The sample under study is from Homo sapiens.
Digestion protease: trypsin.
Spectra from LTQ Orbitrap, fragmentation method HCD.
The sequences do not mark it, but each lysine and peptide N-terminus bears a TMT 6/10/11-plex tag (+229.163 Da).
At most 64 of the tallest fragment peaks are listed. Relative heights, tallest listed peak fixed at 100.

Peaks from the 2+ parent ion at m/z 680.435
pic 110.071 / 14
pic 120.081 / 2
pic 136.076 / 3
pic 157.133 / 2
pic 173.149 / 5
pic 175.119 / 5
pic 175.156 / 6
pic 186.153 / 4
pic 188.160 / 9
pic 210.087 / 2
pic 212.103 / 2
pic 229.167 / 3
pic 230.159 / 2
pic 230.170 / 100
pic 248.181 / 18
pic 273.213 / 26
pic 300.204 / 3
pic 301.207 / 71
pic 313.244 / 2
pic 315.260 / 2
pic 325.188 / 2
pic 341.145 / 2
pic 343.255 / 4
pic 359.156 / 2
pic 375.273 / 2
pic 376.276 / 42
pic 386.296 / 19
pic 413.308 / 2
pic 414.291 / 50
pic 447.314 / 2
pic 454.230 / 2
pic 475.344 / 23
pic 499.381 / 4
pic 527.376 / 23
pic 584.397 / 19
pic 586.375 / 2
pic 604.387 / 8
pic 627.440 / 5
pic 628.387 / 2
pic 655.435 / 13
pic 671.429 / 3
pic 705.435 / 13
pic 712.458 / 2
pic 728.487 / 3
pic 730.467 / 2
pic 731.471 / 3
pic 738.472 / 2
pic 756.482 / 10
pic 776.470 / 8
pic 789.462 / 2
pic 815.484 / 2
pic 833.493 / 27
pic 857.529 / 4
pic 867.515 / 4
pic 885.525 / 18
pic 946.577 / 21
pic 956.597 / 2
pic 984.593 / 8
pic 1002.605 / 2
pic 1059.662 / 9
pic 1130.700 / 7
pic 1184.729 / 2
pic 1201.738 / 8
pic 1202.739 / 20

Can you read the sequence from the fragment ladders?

For precursor m/z 680.435 and charge 2+: neutral mass 1358.855 Da.

y ladder, starting at 19.018 for water plus a proton, read from the C-terminus:
y1 376.276: +357.258 = K(+229.16)
y2 475.344: +99.068 = V
y3 604.387: +129.043 = E
y4 705.435: +101.048 = T
y5 776.470: +71.035 = A
y6 833.493: +57.023 = G
y7 946.577: +113.084 = L/I
y8 1059.662: +113.085 = L/I
Gap from the last y ion to MH+: 300.20 = A with the terminal +229.16

Starting from a proton (1.007), the b series reads from the N-terminus:
b1 301.207: +300.200 = A with the terminal +229.16
b2 414.291: +113.084 = L/I
b3 527.376: +113.085 = L/I
b4 584.397: +57.021 = G
b5 655.435: +71.038 = A
b6 756.482: +101.047 = T
b7 885.525: +129.043 = E
b8 984.593: +99.068 = V
Whole peptide (MH+, less water) minus the last b ion: 357.26 = K(+229.16)

Record: peptide AILGATEVK, matched; mass 1358.854 Da, calculated. Telling L from I takes more than these masses.

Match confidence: high, 99%
Fragment ions: 376.276 y1, 475.344 y2, 604.387 y3, 705.435 y4, 776.470 y5, 833.493 y6, 946.577 y7, 1059.662 y8, 301.207 b1, 414.291 b2, 527.376 b3, 584.397 b4, 655.435 b5, 756.482 b6, 885.525 b7, 984.593 b8, 586.375 y3-H2O, 815.484 y6-H2O, 738.472 b6-H2O, 867.515 b7-H2O, 273.213 a1, 386.296 a2, 499.381 a3, 627.440 a5, 728.487 a6, 857.529 a7, 956.597 a8, 671.429 parent-H2O(2+), 359.156 internal-GATE, 230.170 whole tag